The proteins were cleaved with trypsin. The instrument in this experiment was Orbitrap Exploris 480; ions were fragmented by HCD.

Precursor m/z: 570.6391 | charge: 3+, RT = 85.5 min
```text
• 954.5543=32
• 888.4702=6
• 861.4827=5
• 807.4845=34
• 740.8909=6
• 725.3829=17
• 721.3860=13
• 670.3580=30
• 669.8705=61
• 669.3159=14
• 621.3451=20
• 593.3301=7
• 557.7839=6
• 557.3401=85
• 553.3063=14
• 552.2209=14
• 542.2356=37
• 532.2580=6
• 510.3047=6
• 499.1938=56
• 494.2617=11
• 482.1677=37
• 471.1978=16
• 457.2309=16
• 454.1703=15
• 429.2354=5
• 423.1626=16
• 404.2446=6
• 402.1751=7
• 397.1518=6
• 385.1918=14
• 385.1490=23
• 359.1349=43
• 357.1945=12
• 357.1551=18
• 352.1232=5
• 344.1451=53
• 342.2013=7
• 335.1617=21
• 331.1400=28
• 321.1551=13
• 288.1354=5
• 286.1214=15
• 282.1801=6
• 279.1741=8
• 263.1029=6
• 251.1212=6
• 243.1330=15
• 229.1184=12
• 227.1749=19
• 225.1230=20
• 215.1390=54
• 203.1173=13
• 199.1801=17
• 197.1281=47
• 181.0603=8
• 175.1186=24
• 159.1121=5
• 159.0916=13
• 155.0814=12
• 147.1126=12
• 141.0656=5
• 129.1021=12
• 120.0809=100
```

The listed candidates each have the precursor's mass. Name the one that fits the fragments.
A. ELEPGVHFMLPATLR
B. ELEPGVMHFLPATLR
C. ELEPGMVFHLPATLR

(C)
The b and y ion matches total 6 for A, 7 for B and 9 for C.

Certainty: 99%
Fragment ions:
immonium F	120.0809
y1	175.1186
a2	215.1390
b2-H2O	225.1230
b2	243.1330
y5^2	279.1741
LPA internal	282.1801
PGM internal	286.1214
GMV internal	288.1354
PGMV internal	385.1918
y7^2	404.2446
PGMVF internal	532.2580
y5	557.3401
y11^2	621.3451
PGMVFH internal	669.3159
y12^2	669.8705
y13-H2O^2	725.3829
y7	807.4845
y8	954.5543